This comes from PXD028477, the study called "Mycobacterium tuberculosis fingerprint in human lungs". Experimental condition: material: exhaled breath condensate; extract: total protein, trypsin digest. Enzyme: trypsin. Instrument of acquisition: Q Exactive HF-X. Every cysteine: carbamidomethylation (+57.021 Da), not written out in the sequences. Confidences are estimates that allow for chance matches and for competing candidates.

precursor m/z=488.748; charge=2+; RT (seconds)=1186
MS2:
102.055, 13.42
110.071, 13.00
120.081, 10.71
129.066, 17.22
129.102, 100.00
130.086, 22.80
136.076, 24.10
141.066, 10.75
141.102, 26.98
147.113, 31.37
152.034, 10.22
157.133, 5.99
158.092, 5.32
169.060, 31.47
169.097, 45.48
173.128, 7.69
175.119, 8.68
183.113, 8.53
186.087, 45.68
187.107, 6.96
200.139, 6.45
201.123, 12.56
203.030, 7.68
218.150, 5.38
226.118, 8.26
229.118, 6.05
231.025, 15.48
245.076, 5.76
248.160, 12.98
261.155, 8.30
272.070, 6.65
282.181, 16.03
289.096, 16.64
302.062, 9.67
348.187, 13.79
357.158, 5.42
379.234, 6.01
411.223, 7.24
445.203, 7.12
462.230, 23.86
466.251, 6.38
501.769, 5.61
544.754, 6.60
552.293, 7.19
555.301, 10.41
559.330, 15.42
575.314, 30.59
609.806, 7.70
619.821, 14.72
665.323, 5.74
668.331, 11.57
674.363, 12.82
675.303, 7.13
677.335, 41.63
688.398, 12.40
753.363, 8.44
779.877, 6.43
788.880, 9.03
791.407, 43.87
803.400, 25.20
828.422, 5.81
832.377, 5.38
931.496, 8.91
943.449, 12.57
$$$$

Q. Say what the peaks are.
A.
mz,ion
147.113,y(1)
261.155,y(2)
348.187,y(3)
462.230,y(4)
575.314,y(5)
688.398,y(6)
289.096,b(2)
129.102,y(1)-H2O
130.086,y(1)-NH3
445.203,y(4)-NH3
272.070,b(2)-NH3

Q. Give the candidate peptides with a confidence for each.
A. QCIINSNK (confidence 0.99)